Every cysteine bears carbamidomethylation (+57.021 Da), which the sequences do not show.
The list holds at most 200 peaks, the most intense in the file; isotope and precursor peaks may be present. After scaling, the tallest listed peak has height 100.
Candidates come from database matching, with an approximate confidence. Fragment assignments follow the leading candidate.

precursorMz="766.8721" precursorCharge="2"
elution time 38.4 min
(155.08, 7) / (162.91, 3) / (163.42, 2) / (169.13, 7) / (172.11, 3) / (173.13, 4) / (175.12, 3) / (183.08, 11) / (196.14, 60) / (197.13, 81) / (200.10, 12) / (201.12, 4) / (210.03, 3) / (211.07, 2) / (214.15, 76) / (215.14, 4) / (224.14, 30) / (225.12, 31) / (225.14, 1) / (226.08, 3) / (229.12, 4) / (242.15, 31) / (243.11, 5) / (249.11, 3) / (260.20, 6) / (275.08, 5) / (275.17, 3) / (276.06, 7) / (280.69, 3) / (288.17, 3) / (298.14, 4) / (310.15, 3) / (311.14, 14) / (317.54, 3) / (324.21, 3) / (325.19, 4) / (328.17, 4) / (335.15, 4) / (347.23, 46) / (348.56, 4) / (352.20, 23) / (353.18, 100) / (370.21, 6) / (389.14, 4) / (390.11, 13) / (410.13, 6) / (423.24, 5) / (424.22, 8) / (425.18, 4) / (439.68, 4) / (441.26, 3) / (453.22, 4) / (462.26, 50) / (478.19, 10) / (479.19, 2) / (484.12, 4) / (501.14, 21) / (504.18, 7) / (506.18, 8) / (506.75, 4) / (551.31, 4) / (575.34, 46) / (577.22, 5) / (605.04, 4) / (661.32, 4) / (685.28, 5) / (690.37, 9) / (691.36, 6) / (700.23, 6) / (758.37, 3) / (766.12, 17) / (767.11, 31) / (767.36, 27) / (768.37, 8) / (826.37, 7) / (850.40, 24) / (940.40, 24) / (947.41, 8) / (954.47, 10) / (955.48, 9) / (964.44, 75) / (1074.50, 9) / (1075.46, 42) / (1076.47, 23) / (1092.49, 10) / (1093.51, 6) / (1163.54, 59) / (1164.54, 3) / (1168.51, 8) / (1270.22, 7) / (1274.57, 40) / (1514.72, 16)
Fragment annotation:
- internal-QA-CO, 172.11
- internal-SL-CO, 173.13
- internal-QA, 200.10
- internal-SL, 201.12
- a2+, 214.15
- b2-H2O+, 224.14
- b2-NH3+, 225.12
- b2-H2O+ 13C, 225.14
- internal-DI, 229.12
- b2+, 242.15
- internal-QN, 243.11
- y2+, 260.20
- internal-NC, 275.08
- internal-CD, 276.06
- y3+, 347.23
- b3-H2O+, 352.20
- b3-NH3+, 353.18
- b3+, 370.21
- internal-NCD, 390.11
- b4-NH3+, 424.22
- y4+, 462.26
- y5+, 575.34
- y6+, 690.37
- prec-NH3++, 758.37
- y7+, 850.40
- b8-H2O+, 940.40
- y8-NH3+, 947.41
- y8+, 964.44
- y9+, 1092.49
- y10+, 1163.54
- y10+ 13C, 1164.54
- b10-H2O+, 1168.51
- y11-NH3+, 1274.57
Candidate sequences:
1. QIQAQNCDIDSLK (0.99)
Mods: only the fixed ones
Elemental formula: C62H105N19O24S
Calculated mass: 1531.7301 Da
Precursor error: -0.3 ppm
Explained intensity: 57%
Cleavages seen: 10 of 12
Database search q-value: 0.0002
Residues the ladder does not order: Q1-I2, L12-K13

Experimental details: Recorded for this sample: organism: Carassius carassius. Enzyme used for proteolysis: trypsin. Instrument for these spectra: Q Exactive.